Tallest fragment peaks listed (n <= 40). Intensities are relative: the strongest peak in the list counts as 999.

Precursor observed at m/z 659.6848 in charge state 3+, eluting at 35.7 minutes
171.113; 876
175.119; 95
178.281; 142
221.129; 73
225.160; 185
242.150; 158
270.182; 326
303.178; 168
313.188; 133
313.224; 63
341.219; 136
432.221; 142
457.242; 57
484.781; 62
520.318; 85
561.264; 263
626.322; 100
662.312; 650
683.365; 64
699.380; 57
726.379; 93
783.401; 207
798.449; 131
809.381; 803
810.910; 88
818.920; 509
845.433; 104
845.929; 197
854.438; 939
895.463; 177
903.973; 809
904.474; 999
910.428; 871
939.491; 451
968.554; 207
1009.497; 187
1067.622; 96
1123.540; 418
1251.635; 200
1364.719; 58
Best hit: VAVAANSLKNVTFTEEQR
Estimated probability: 99%
Alternatives: nothing close
Formula: C85H141N25O29
Calculated mass: 1976.0327 Da
Precursor mass error: -0.1 ppm
Intensity explained: 92%
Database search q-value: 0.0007
Order not shown by the fragments: none
Labelled peaks: y1 175.119, y2 303.178, y3 432.221, y4 561.264, y5 662.312, y6 809.381, y7 910.428, y8 1009.497, y9 1123.540, y10 1251.635, y10^2 626.322, y11 1364.719, y12^2 726.379, y13^2 783.401, y14^2 818.920, y15^2 854.438, y16^2 903.973, y17^2 939.491, b2 171.113, b3 270.182, b4 341.219, b10 968.554, b10^2 484.781, b11 1067.622, y15-H2O^2 845.433, y15-NH3^2 845.929, y16-NH3^2 895.463, a4 313.224, internal-AVA 242.150, internal-AVAA 313.188, y16^2+i 904.474

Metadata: Experimental condition: organism: Bacillus subtilis; material: purified RNA polymerase complex; genotype: RNAP from helD and rpoE (delta) deletion strain; treatment: HelD added; extract: SEC-enriched crosslinked peptides; fraction: SEC fraction 9. Proteolysis: trypsin. Instrument: Orbitrap Fusion Lumos.